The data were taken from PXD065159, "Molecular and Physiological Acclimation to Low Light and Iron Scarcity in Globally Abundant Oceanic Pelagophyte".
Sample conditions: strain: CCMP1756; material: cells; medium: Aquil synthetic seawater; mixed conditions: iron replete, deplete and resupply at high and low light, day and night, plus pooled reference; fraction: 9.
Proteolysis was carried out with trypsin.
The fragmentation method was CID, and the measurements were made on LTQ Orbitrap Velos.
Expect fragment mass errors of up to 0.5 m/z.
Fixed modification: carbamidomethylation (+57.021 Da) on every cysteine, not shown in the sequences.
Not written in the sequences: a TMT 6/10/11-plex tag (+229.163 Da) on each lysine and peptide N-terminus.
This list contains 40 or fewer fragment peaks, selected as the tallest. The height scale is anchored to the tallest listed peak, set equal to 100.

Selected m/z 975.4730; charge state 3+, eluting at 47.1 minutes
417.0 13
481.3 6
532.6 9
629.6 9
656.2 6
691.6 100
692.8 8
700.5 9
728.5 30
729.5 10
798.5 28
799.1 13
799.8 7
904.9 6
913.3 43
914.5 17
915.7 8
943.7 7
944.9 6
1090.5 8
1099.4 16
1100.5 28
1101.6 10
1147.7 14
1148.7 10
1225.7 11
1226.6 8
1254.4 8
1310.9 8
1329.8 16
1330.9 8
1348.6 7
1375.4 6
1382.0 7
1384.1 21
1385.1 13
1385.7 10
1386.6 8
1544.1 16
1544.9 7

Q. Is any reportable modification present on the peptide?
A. No, there is none to report.

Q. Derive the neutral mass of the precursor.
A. 2923.397 Da, from (m/z − 1.00728) × 3.

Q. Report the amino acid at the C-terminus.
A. R, that is, arginine.

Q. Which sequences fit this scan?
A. {"STGPGVWADNDVDAYGEEGGGEKR": "high, 99%"}

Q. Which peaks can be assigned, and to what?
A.
417.0 y6²⁺
481.3 y7²⁺
532.6 y2
629.6 b5
656.2 y10²⁺
691.6 y11²⁺
700.5 y4-H2O or a6
728.5 b6
729.5 b6 M+1
798.5 y13²⁺
913.3 y15²⁺
943.7 y7-H2O
1090.5 y8
1099.4 y18²⁺
1100.5 b9
1101.6 b9 M+1
1147.7 y9
1225.7 y21²⁺
1254.4 y22²⁺
1310.9 y10
1329.8 b11
1330.9 b11 M+1
1382.0 y11

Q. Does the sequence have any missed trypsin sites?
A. Yes: after K23 (1 in all).

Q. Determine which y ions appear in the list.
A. y2, y6, y7, y8, y9, y10, y11, y13, y15, y18, y21 and y22.

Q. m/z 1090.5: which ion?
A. At m/z 1090.5 the ion is y8, which denotes the last 8 residues (EEGGGEKR), charge 1+.